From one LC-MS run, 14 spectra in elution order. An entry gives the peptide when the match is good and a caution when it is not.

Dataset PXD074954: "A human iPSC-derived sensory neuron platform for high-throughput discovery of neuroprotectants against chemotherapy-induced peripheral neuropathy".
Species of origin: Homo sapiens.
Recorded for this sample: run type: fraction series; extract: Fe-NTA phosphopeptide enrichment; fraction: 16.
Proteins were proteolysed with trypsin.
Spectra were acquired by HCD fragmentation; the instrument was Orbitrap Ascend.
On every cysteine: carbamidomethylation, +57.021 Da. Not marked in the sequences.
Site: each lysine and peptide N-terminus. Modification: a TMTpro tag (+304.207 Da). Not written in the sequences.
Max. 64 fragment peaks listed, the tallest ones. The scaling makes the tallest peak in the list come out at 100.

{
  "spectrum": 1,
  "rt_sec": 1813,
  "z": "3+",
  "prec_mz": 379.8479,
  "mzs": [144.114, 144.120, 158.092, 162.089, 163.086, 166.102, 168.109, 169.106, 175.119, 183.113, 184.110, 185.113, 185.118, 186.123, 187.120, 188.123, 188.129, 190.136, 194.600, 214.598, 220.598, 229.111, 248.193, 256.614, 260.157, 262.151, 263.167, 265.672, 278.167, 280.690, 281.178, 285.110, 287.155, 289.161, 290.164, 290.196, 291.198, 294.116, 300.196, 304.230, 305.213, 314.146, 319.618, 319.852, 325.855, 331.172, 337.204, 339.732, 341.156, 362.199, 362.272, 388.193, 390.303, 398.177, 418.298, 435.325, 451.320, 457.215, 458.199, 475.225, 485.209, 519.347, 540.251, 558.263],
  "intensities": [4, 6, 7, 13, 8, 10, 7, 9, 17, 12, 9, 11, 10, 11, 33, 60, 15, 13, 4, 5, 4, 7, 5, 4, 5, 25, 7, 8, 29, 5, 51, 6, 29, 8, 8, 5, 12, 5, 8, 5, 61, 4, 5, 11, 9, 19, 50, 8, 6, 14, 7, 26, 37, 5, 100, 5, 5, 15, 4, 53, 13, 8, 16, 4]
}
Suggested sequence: LM(+15.99)SGS(+79.97)SR
Reliability: favoured
Alternative assignments: LM(+15.99)SGSS(+79.97)R, outside chance
Positional isomers that this scan does not fully resolve.
Protein match: FERM domain-containing protein 5 (FRMD5, Q7Z6J6)
Residues: 5-11
Taxon: Homo sapiens
Peak identities (first sequence): 418.298: b1, 305.213: whole tag, 475.225: y5-H3PO4, 390.303: a1, 388.193: y4-H3PO4, 262.151: y2, 331.172: y3-H3PO4, 175.119: y1, 158.092: y1-NH3, 194.600: y4-H3PO4(2+)

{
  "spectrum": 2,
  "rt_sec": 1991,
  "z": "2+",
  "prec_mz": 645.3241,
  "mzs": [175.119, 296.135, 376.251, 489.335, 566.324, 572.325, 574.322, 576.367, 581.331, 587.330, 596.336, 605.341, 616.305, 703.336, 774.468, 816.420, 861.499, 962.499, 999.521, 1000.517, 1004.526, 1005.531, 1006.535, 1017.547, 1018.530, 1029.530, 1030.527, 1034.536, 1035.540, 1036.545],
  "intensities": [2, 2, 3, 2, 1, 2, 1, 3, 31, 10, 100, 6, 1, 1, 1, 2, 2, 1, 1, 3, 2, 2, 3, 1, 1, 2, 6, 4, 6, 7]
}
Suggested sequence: AISPTSSS(+79.97)R
Reliability: uncertain
Alternative assignments: AISPTSS(+79.97)SR, uncertain
Positional isomers that this scan does not fully resolve.
Protein match: Protein unc-13 homolog B (UNC13B, O14795)
Residues: 252-260
Taxon: Homo sapiens
Peak identities (first sequence): 596.336: precursor-H3PO4(2+), 576.367: b3, 376.251: b1, 489.335: b2, 861.499: b6, 175.119: y1, 816.420: y8-H3PO4, 1017.547: b8-H3PO4, 774.468: b5, 703.336: y7-H3PO4, 616.305: y6-H3PO4

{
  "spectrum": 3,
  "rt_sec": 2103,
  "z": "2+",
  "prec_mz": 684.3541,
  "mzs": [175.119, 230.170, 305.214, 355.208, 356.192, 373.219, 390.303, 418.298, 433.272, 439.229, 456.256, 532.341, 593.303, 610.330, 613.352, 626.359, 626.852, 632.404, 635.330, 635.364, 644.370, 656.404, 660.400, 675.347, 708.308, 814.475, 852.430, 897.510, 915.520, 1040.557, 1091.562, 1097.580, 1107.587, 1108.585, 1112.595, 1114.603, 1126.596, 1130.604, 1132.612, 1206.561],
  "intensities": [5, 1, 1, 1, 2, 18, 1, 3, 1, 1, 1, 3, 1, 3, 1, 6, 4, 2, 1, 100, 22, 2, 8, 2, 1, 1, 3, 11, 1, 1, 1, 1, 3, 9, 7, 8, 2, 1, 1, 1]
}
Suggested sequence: LNQPGT(+79.97)PTR
Reliability: secure
Precursor error: +0.4 ppm
Intensity explained: 68%
Bond coverage: 6 of 8
Protein match: Dual specificity mitogen-activated protein kinase kinase 2 (MAP2K2, P36507)
Residues: 389-397
Taxon: Homo sapiens
Peak identities: 635.364: precursor-H3PO4(2+), 373.219: y3, 897.510: b6-H3PO4, 660.400: b3, 175.119: y1, 610.330: y6-H3PO4, 418.298: b1, 532.341: b2, 852.430: y8-H3PO4, 675.347: precursor-H2O(2+), 356.192: y3-NH3, 632.404: a3, 355.208: y3-H2O, 456.256: y4-H3PO4, 708.308: y6, 814.475: b5, 390.303: a1, 305.214: whole tag

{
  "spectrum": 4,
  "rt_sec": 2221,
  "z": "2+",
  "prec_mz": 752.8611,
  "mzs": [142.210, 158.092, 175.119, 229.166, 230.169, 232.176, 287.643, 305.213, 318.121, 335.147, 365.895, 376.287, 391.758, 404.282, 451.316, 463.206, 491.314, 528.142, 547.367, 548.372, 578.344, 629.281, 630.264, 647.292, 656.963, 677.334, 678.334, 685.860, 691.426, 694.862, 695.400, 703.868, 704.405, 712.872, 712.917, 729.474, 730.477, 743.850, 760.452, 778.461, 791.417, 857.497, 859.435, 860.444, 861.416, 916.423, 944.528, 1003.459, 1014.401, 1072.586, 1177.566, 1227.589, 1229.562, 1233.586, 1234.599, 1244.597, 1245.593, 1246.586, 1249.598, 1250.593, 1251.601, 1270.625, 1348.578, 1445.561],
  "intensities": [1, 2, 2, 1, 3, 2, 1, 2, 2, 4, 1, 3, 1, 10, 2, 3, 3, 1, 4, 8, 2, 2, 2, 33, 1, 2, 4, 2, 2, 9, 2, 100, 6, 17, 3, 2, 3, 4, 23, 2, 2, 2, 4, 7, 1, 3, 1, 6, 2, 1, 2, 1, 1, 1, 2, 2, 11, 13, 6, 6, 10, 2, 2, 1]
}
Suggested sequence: VSSLS(+79.97)PSQCR
Reliability: secure
Precursor error: -0.1 ppm
Intensity explained: 58%
Bond coverage: 8 of 9
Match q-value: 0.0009
Protein match: Thrombospondin type-1 domain-containing protein 1 (THSD1, Q9NS62)
Residues: 787-796
Taxon: Homo sapiens
Peak identities: 703.868: precursor-H3PO4(2+), 647.292: y5, 760.452: b5-H3PO4, 404.282: b1, 1003.459: y9-H3PO4, 743.850: precursor-H2O(2+), 335.147: y2, 916.423: y8-H3PO4, 376.287: a1, 491.314: b2, 463.206: y3, 158.092: y1-NH3, 305.213: whole tag, 318.121: y2-NH3, 630.264: y5-NH3, 629.281: y5-H2O, 175.119: y1, 691.426: b4, 1014.401: y8, 857.497: b6-H3PO4, 578.344: b3, 1072.586: b8-H3PO4, 944.528: b7-H3PO4

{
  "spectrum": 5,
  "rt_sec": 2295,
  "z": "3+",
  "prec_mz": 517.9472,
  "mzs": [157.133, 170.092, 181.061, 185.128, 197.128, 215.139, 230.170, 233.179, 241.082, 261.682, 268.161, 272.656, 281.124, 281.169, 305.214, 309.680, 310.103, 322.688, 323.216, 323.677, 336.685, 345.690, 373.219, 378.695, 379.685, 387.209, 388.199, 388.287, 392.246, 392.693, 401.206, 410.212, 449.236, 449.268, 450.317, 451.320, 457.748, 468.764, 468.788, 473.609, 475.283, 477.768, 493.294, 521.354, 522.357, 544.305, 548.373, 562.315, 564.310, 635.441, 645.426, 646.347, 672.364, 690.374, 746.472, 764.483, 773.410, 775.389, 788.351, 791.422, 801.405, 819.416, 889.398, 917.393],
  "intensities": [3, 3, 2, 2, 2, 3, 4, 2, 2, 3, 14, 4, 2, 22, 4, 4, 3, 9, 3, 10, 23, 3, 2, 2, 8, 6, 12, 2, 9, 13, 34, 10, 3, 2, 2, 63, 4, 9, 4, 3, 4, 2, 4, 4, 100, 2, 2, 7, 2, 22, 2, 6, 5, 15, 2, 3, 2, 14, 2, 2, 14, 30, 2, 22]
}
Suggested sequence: STS(+79.97)QELAK
Reliability: probable
Alternative assignments: ST(+79.97)SQELAK, outside chance
Positional isomers that this scan does not fully resolve.
Precursor error: -0.3 ppm
Intensity explained: 51%
Bond coverage: 6 of 7
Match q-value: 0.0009
Protein match: Solute carrier family 45 member 4 (SLC45A4, Q5BKX6)
Residues: 346-353
Taxon: Homo sapiens
Peak identities (first sequence): 522.357: y2, 451.320: y1, 819.416: b5-H3PO4, 635.441: y3, 917.393: b5, 690.374: b4-H3PO4, 392.246: b1, 562.315: b3-H3PO4, 305.214: whole tag, 475.283: b2-H2O, 493.294: b2, 157.133: internal LA-CO, 261.682: y2(2+), 764.483: y4, 746.472: y4-H2O, 185.128: internal LA, 788.351: b4, 889.398: a5

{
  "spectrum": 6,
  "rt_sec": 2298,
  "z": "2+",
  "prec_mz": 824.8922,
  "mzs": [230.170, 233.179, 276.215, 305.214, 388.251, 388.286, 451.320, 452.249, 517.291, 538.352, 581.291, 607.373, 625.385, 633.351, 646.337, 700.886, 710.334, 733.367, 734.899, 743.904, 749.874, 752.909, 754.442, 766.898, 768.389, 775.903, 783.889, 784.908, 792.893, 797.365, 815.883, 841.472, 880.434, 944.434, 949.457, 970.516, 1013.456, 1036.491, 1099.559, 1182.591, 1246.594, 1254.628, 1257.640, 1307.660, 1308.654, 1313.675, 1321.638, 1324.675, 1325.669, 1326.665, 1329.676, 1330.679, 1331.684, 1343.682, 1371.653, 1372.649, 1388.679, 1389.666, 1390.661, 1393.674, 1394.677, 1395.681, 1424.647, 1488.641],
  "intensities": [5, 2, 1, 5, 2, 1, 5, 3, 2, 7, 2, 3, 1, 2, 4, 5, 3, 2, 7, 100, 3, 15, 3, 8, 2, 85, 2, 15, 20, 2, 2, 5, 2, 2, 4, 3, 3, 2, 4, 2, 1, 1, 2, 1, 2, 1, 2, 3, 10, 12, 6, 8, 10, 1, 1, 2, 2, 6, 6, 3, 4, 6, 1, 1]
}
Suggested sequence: M(+15.99)EESFS(+79.97)SK
Reliability: probable
Precursor error: -0.8 ppm
Intensity explained: 38%
Bond coverage: 7 of 7
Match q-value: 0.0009
Protein match: Lamina-associated polypeptide 2, isoforms beta/gamma (TMPO, P42167)
Residues: 382-389
Taxon: Homo sapiens
Peak identities: 775.903: precursor-H3PO4(2+), 792.893: precursor-CH4SO(2+), 538.352: y2, 451.320: y1, 305.214: whole tag, 841.472: y5-H3PO4, 646.337: b3-CH4SO, 1099.559: y7-H3PO4, 754.442: y4-H3PO4, 1013.456: b6-H3PO4, 607.373: y3-H3PO4, 710.334: b3, 970.516: y6-H3PO4, 452.249: b1, 733.367: b4-CH4SO, 880.434: b5-CH4SO, 944.434: b5, 797.365: b4, 517.291: b2-CH4SO, 581.291: b2, 815.883: precursor-H2O(2+)

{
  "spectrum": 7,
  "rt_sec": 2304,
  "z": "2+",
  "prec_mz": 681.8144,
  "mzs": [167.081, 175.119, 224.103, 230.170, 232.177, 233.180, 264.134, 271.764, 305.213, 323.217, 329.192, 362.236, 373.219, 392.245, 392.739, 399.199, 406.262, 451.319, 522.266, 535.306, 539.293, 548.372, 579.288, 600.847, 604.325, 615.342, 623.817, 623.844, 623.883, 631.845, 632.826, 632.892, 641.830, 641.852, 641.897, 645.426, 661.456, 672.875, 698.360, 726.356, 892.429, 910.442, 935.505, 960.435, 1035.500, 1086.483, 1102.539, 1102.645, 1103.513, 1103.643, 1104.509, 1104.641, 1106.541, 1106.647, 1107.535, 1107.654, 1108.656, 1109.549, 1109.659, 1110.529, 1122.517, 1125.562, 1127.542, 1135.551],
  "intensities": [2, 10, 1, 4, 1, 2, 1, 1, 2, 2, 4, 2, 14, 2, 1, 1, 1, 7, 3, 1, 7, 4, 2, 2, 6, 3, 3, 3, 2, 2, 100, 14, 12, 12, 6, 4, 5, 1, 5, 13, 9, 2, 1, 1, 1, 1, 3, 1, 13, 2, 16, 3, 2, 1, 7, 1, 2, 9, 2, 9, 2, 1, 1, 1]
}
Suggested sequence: GCGFPS(+79.97)PTR
Reliability: secure
Precursor error: +1.4 ppm
Intensity explained: 46%
Bond coverage: 6 of 8
Protein match: Rho GTPase-activating protein 31 (ARHGAP31, Q2M1Z3)
Residues: 858-866
Taxon: Homo sapiens
Peak identities: 632.826: precursor-H3PO4(2+), 373.219: y3, 726.356: b4, 175.119: y1, 892.429: b6-H3PO4, 539.293: y5-H3PO4, 698.360: a4, 522.266: b2, 579.288: b3, 305.213: whole tag, 362.236: b1

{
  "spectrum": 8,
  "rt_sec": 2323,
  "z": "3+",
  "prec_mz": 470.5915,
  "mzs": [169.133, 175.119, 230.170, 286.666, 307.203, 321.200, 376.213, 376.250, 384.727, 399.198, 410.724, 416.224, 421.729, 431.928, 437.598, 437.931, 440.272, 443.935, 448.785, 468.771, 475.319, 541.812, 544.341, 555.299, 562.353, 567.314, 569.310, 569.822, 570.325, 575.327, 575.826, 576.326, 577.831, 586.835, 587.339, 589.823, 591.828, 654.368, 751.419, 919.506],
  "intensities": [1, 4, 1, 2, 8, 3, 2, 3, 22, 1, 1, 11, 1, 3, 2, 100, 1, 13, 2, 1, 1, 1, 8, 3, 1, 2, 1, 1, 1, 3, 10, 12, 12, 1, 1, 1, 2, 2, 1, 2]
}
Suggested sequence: AVS(+79.97)PVRPSGR
Reliability: secure
Precursor error: +1.0 ppm
Intensity explained: 65%
Bond coverage: 6 of 9
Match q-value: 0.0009
Protein match: DNA-binding protein inhibitor ID-4 (ID4, P47928)
Residues: 3-12
Taxon: Homo sapiens
Peak identities: 437.931: precursor-H3PO4(3+), 384.727: y7(2+), 416.224: y4, 544.341: b3-H3PO4, 175.119: y1, 376.250: b1, 555.299: y5-NH3, 654.368: y6-NH3, 286.666: y5(2+), 448.785: b6-H3PO4(2+), 376.213: y7-NH3(2+), 399.198: y4-NH3, 475.319: b2, 468.771: y9-H3PO4(2+), 751.419: y7-NH3

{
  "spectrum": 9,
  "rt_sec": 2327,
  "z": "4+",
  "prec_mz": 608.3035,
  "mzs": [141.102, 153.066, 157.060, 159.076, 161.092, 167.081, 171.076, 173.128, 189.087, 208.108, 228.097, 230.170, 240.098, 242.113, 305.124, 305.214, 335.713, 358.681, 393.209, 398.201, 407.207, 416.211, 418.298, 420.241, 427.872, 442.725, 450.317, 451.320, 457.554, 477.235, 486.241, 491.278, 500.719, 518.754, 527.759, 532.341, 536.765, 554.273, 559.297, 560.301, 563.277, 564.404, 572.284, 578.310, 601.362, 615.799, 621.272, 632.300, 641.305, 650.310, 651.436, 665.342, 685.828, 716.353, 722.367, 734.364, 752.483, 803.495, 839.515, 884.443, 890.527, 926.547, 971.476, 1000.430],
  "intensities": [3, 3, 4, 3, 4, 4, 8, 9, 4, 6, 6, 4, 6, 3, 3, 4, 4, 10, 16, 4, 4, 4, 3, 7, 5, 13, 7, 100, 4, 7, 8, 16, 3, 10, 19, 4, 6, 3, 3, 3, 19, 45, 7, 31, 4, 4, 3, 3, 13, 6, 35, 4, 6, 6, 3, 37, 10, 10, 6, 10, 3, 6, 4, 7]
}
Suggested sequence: DASSS(+79.97)PASTASSASSTSLK
Reliability: probable
Precursor error: +1.2 ppm
Intensity explained: 53%
Bond coverage: 11 of 18
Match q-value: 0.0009
Protein match: Transducin-like enhancer protein 1 (TLE1, Q04724)
Residues: 282-300
Taxon: Homo sapiens
Peak identities: 451.320: y1, 564.404: y2, 734.364: b5-H3PO4, 651.436: y3, 578.310: b3, 491.278: b2, 752.483: y4, 171.076: internal ST-H2O, 1000.430: b7, 420.241: b1, 839.515: y5, 926.547: y6, 161.092: internal ST-CO, 189.087: internal ST, 305.214: whole tag, 665.342: b4, 560.301: b3-H2O, 159.076: internal AS

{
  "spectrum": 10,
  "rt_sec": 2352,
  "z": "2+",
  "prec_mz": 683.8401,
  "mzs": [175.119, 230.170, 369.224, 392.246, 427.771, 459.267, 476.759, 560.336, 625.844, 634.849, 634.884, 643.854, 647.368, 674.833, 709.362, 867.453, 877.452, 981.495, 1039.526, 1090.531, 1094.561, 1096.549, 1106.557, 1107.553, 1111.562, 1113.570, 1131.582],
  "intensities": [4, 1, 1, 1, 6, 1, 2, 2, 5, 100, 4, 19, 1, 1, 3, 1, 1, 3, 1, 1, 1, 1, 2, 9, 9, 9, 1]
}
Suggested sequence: SVS(+79.97)SYGNIR
Reliability: probable
Precursor error: +3.1 ppm
Intensity explained: 62%
Bond coverage: 4 of 8
Protein match: Regulatory-associated protein of mTOR (RPTOR, Q8N122)
Residues: 719-727
Taxon: Homo sapiens
Peak identities: 634.849: precursor-H3PO4(2+), 175.119: y1, 709.362: y6, 981.495: b7-H3PO4, 560.336: b3-H3PO4, 877.452: y8-H3PO4, 392.246: b1, 1094.561: b8-H3PO4, 459.267: y4, 647.368: b4-H3PO4, 867.453: b6-H3PO4, 674.833: precursor-H2O(2+)

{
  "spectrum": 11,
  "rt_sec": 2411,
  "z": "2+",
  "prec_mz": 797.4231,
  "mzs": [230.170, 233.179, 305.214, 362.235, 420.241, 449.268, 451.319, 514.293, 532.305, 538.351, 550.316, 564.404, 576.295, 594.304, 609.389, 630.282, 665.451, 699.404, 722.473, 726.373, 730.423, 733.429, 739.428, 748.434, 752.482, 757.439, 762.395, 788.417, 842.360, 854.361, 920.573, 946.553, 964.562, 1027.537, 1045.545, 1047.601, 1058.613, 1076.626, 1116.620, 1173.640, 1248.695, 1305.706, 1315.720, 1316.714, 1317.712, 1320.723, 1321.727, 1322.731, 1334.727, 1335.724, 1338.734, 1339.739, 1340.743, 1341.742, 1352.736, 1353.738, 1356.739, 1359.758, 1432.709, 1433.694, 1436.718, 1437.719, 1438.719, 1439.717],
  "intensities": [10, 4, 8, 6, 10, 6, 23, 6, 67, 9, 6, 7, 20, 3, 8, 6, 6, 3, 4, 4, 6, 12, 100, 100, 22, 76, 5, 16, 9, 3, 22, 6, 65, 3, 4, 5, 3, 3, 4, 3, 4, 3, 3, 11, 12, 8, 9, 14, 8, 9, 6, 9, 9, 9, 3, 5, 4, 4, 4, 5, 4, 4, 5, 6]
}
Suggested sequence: DSS(+79.97)PTLASK
Reliability: favoured
Alternative assignments: DS(+79.97)SPTLASK, outside chance
Positional isomers that this scan does not fully resolve.
Protein match: Signal-induced proliferation-associated 1-like protein 1 (SIPA1L1, O43166)
Residues: 1732-1740
Taxon: Homo sapiens
Peak identities (first sequence): 748.434: precursor-H3PO4(2+), 451.319: y1, 920.573: y6, 576.295: b3-H3PO4, 788.417: precursor-H2O(2+), 420.241: b1, 538.351: y2, 609.389: y3, 305.214: whole tag, 1045.545: b8-H3PO4, 722.473: y4, 1076.626: y8-H3PO4, 854.361: b5-H2O
Probably mixed in: GST(+79.97)PDSTLK, 2+, precursor 797.42. Ions: 449.268: b2, 564.404: y2, 630.282: b3, 665.451: y3, 752.482: y4, 842.360: b5, 964.562: y6

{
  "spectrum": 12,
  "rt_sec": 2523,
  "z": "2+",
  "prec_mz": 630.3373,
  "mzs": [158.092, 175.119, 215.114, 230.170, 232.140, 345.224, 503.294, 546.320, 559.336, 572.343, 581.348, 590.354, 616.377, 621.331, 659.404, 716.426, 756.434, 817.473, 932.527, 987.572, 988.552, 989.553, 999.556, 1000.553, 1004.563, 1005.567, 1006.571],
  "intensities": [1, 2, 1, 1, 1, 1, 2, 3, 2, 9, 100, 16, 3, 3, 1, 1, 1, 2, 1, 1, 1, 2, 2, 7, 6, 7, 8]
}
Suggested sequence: TAS(+79.97)IGTLGR
Reliability: favoured
Alternative assignments: T(+79.97)ASIGTLGR, outside chance
Positional isomers that this scan does not fully resolve.
Protein match: Neogenin (NEO1, Q92859)
Residues: 1399-1407
Taxon: Homo sapiens
Peak identities (first sequence): 581.348: precursor-H3PO4(2+), 546.320: b3-H3PO4, 616.377: y6, 621.331: precursor-H2O(2+), 175.119: y1, 817.473: b6-H3PO4, 503.294: y5, 345.224: y3, 158.092: y1-NH3, 659.404: b4-H3PO4, 756.434: y8-H3PO4, 232.140: y2, 987.572: b8-H3PO4, 215.114: y2-NH3, 716.426: b5-H3PO4

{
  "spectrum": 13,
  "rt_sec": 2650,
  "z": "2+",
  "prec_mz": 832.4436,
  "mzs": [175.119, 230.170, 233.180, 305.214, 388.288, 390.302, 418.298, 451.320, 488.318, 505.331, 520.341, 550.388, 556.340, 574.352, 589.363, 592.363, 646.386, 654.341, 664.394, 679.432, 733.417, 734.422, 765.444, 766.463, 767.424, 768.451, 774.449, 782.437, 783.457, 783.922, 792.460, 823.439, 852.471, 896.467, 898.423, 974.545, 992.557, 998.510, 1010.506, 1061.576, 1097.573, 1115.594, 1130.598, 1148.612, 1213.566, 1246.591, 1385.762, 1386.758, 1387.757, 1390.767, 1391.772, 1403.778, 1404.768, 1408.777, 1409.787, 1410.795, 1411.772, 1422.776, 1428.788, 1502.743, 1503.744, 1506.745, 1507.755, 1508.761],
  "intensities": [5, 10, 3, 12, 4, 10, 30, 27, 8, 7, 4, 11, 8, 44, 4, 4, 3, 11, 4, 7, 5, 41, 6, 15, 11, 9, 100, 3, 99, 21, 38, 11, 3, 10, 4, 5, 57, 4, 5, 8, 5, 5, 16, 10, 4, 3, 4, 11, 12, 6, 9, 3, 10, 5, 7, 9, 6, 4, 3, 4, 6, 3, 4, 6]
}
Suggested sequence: LSS(+79.97)PESEVK
Reliability: secure
Precursor error: -0.0 ppm
Intensity explained: 45%
Bond coverage: 7 of 8
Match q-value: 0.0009
Protein match: BAH and coiled-coil domain-containing protein 1 (BAHCC1, Q9P281)
Residues: 1716-1724
Taxon: Homo sapiens
Peak identities: 783.457: precursor-H3PO4(2+), 992.557: y6, 574.352: b3-H3PO4, 418.298: b1, 451.320: y1, 766.463: y4, 305.214: whole tag, 823.439: precursor-H2O(2+), 550.388: y2, 390.302: a1, 1148.612: y8-H3PO4, 1061.576: y7-H3PO4, 505.331: b2, 679.432: y3, 1115.594: b8-H3PO4, 974.545: y6-H2O, 1213.566: b8, 898.423: b5, 1246.591: y8

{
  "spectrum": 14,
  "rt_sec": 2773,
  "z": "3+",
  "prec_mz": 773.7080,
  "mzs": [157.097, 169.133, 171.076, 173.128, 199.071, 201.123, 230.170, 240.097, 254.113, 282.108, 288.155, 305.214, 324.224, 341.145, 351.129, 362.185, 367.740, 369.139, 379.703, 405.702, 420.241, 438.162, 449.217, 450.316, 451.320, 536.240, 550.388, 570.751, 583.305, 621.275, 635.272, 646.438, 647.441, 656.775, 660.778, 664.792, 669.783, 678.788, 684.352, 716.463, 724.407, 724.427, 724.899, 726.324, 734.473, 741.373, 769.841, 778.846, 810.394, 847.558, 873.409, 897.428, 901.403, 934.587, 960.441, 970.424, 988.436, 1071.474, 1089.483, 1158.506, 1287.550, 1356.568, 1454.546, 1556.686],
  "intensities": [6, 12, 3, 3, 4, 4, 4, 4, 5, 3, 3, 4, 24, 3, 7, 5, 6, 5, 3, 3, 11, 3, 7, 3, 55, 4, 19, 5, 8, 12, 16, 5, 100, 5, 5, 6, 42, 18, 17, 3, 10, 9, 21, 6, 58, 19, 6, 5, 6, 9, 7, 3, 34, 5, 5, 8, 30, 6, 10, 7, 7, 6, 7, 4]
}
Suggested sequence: DYTGCSTS(+79.97)ESLSPVK
Reliability: favoured
Alternative assignments: DYTGCST(+79.97)SESLSPVK, outside chance
Positional isomers that this scan does not fully resolve.
Protein match: Myelin protein zero-like protein 1 (MPZL1, O95297)
Residues: 199-213
Taxon: Homo sapiens
Peak identities (first sequence): 647.441: y3, 734.473: y4, 451.320: y1, 901.403: b5, 988.436: b6, 324.224: y3(2+), 741.373: b4, 550.388: y2, 684.352: b3, 420.241: b1, 1089.483: b7, 847.558: y5, 970.424: b6-H2O, 583.305: b2, 1158.506: b8-H3PO4, 873.409: a5, 1287.550: b9-H3PO4, 1454.546: b10-H2O, 1071.474: b7-H2O, 367.740: y4(2+), 934.587: y6, 960.441: a6, 201.123: internal SL, 305.214: whole tag, 173.128: internal SL-CO, 288.155: internal SLS, 716.463: y4-H2O